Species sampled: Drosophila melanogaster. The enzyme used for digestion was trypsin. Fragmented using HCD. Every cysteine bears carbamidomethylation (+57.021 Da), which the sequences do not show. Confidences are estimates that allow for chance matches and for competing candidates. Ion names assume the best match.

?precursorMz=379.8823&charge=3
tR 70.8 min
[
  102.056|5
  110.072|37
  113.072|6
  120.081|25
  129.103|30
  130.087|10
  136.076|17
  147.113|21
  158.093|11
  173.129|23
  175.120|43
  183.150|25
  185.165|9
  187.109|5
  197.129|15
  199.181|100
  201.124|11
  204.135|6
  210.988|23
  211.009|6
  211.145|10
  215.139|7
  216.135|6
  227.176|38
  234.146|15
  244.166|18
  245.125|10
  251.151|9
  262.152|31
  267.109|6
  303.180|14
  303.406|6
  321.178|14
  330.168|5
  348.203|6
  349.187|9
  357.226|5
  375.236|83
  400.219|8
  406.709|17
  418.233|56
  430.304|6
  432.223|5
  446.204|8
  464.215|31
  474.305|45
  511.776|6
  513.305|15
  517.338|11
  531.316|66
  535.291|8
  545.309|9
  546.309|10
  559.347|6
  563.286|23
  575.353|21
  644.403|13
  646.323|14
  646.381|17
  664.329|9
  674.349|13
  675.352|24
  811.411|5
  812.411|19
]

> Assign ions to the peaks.
136.076 imm. Y, 158.093 y1-NH3, 175.120 y1, 245.125 y2-NH3, 262.152 y2, 349.187 b3, 357.226 y3-H2O, 375.236 y3, 446.204 b4-H2O, 464.215 b4, 474.305 y4, 535.291 a5, 563.286 b5, 575.353 y5, 646.323 b6-H2O, 664.329 b6

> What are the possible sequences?
KGYDVTVISR
Estimated probability: 0.99
Another precursor seems to contribute: IPLHELEQR (3+), giving 211.145 b2, 303.180 y2, 432.223 y3, 545.309 y4, 674.349 y5, 811.411 y6